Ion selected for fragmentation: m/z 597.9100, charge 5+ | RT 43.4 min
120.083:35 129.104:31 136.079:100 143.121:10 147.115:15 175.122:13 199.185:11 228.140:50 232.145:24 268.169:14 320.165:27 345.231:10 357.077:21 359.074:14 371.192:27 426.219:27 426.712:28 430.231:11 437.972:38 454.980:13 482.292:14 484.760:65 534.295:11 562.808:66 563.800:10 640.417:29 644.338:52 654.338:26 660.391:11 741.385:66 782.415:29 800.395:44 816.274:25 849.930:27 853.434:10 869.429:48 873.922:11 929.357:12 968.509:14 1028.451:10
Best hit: FVVDKRVQSC(cam)PDPAVYGVVQSGDHIGR (prob. 0.90)
Mods: carbamidomethylation on C10
Molecular formula: C130H205N39O40S
Mass error: +7.0 ppm
Share of listed intensity explained: 50%
Backbone bonds with an ion: 10 of 26
Protein: (E3-independent) E2 ubiquitin-conjugating enzyme (UBE2O, Q9C0C9)
Residues: 589-615
Organism: Homo sapiens
Matched peaks: y1 (175.122); y2 (232.145); y3 (345.231); y4 (482.292); y6 (654.338); y7++ (371.192); y9 (968.509); y9++ (484.760); y10++ (534.295); y11++ (562.808); y12++ (644.338); y8-H2O++ (426.219); y8-NH3++ (426.712); int(PAV) (268.169); int(VYG) (320.165); immonium F (120.083); immonium Y (136.079)

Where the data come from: Taxon: Homo sapiens. Fragmentation: HCD.